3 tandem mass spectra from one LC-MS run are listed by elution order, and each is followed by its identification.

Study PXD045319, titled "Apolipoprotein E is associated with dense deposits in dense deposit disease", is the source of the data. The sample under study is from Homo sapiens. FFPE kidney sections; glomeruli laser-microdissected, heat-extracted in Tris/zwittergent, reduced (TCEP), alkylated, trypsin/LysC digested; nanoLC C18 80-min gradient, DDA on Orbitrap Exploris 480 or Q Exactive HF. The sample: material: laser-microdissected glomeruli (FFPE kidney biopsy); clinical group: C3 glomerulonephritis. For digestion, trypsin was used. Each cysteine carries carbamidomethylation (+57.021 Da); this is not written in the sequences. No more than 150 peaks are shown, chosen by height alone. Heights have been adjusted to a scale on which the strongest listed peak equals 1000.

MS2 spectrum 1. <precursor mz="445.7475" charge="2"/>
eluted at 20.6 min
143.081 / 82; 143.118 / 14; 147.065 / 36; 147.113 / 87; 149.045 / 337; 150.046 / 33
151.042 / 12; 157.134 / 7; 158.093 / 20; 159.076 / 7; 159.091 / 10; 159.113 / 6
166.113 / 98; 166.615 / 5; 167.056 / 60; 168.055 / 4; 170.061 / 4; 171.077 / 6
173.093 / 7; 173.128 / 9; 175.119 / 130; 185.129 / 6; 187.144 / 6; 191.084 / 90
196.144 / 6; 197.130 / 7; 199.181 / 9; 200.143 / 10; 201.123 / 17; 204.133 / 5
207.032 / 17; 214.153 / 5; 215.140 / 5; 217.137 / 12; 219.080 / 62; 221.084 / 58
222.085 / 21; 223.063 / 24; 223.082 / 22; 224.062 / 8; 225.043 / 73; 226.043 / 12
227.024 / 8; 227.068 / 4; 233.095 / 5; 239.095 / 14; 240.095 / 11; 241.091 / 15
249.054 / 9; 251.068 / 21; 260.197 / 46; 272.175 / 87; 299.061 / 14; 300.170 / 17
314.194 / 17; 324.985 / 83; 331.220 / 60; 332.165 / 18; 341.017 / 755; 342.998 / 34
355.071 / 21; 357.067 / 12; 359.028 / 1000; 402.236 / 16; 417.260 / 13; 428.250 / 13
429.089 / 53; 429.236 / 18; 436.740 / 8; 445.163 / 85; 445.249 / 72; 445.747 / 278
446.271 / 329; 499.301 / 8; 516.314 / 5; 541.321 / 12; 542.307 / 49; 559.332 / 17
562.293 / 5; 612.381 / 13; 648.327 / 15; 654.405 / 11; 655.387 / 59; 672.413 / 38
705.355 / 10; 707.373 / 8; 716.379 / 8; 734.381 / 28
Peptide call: SMIIDRR
How sure: 99%
Order not shown by the fragments: I4-D5
Labelled peaks: y1-NH3 (158.09); y1 (175.12); a2 (191.08); b2 (219.08); y2-NH3 (314.19); y2 (331.22); b3 (332.17); y6++ (402.24); parent-H2O++ (436.74); parent++ (445.75); y4-H2O (541.32); y4-NH3 (542.31); y4 (559.33); y5-H2O (654.41); y5-NH3 (655.39); y5 (672.41); b6 (716.38)

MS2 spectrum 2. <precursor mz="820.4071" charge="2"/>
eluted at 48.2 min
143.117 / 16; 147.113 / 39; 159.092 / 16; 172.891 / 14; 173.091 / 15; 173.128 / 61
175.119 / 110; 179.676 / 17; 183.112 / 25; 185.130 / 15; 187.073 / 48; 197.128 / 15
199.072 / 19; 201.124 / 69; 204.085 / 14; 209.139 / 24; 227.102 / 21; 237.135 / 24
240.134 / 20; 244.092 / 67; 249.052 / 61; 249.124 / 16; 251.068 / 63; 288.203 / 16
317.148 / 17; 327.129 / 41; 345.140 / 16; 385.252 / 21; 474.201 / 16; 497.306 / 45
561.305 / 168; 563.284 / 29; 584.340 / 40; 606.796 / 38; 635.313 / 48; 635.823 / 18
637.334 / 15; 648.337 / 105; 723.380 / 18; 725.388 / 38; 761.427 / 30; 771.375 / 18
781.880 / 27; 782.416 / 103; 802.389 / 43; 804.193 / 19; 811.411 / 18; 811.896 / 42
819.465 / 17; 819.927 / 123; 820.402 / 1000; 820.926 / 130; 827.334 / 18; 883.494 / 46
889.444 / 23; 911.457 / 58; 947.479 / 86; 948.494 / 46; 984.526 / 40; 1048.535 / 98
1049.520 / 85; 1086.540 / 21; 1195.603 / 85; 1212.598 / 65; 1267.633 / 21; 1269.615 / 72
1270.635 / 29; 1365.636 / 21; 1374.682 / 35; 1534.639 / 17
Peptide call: GELAGPGFEGPGGEPIR
How sure: 99%
Order not shown by the fragments: G1-E2, L3-A4, P6-F8, P11-E14
Labelled peaks: y1 (175.12); b2 (187.07); internal GGE (244.09); y2 (288.20); y3 (385.25); y12++ (606.80); y13++ (635.31); y7 (725.39); y8 (782.42); parent-H2O++ (811.41); parent-NH3++ (811.90); parent++ (820.40); y9 (911.46); y12 (1212.60); y13 (1269.62)

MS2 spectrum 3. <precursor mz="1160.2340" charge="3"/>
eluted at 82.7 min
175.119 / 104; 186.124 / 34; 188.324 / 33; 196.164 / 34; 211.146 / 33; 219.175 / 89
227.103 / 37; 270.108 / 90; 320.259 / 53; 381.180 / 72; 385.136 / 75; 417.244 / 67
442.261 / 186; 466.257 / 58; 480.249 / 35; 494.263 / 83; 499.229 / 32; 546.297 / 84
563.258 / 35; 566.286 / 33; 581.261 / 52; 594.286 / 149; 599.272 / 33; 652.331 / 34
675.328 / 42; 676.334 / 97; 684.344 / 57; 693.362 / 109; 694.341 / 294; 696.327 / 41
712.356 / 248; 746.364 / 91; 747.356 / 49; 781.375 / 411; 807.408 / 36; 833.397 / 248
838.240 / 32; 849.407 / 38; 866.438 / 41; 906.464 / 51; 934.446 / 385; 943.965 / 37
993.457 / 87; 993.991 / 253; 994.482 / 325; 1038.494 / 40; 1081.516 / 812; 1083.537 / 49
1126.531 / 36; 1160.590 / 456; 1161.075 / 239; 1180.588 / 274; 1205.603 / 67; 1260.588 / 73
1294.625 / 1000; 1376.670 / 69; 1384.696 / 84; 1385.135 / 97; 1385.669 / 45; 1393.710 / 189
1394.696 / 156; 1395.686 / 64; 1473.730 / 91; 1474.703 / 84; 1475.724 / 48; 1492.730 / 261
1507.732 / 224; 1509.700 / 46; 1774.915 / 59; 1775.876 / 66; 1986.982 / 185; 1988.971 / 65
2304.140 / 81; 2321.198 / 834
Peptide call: LGPDDTLPGPELSAEPDGPLNVNVFTSAEELER
How sure: 99%
Order not shown by the fragments: L1-T6, P8-G9, P10-L12, S13-E15, P16-D17, G18-L20, L31-E32
Labelled peaks: y1 (175.12); internal LP (211.15); internal PE (227.10); internal GPD (270.11); internal GPDD (385.14); y3 (417.24); internal PDGPL (480.25); internal PGPEL (494.26); y4 (546.30); b6-H2O (581.26); internal PDGPLN (594.29); b6 (599.27); y5 (675.33); b7-H2O (694.34); b7 (712.36); y6 (746.36); y7 (833.40); b9 (866.44); y8 (934.45); y18++ (993.99); y9 (1081.52); y10 (1180.59); b12 (1205.60); y11 (1294.63); y12-NH3 (1376.67); y12 (1393.71); b15-H2O (1474.70); b15 (1492.73); y13 (1507.73); y16 (1774.92); y18 (1986.98)